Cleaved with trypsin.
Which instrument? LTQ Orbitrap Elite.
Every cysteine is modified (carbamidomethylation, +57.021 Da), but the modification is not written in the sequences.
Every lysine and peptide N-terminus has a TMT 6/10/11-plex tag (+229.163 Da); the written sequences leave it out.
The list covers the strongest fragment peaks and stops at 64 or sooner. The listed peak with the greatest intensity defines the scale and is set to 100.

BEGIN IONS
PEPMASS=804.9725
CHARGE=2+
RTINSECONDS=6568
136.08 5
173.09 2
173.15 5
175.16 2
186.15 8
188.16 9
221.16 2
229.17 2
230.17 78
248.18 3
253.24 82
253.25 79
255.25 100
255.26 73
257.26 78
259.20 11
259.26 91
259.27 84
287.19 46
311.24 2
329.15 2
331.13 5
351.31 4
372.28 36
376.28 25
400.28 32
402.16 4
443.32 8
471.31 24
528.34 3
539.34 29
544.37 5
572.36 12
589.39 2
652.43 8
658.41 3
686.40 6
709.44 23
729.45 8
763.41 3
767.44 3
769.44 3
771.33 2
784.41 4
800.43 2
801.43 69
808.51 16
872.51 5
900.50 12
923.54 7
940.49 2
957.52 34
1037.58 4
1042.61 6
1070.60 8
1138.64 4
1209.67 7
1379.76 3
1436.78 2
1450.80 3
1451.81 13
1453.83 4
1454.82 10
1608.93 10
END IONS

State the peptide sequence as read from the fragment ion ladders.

At charge 2+, a precursor m/z of 804.9725 gives a neutral mass of 1607.930 Da.

y series read C-terminus first; origin at water plus a proton (19.018):
y1 376.28: +357.26 = K(+229.16)
y2 539.34: +163.06 = Y
y3 652.43: +113.09 = L/I
y4 709.44: +57.01 = G
y5 808.51: +99.07 = V
y6 923.54: +115.03 = D
y7 1037.58: +114.04 = N
y8 1138.64: +101.06 = T
y9 1209.67: +71.03 = A
Intact peptide (MH+) less the final y ion: 399.27 = possibly A + V, or G + L/I, after taking off the terminal +229.16

b-ion ladder, read starting at the N-terminus, from a single proton (1.007):
b1 287.19: +286.18 = G with the terminal +229.16
b2 400.28: +113.09 = L/I
b3 471.31: +71.03 = A
b4 572.36: +101.05 = T
b5 686.40: +114.04 = N
b6 801.43: +115.03 = D
b7 900.50: +99.07 = V
b8 957.52: +57.02 = G
b9 1070.60: +113.08 = L/I
Delta mass, final b ion to full peptide (MH+ minus water): 520.33 = possibly K(+229.16) + Y

The peptide comes out as GIATNDVGIYK, calculated mass 1607.929 Da. These steps cannot tell L from I.

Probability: 99%
Ion assignments: 376.28: y1, 539.34: y2, 652.43: y3, 709.44: y4, 808.51: y5, 923.54: y6, 1037.58: y7, 1138.64: y8, 1209.67: y9, 287.19: b1, 400.28: b2, 471.31: b3, 572.36: b4, 686.40: b5, 801.43: b6, 900.50: b7, 957.52: b8, 1070.60: b9, 784.41: b6-17, 940.49: b8-17, 259.20: a1, 372.28: a2, 443.32: a3, 544.37: a4, 658.41: a5, 872.51: a7, 1042.61: a9, 1608.93: parent, 329.15: int. NDV, 331.13: int. TND, 402.16: int. ATND, 136.08: imm. Y, 230.17: whole tag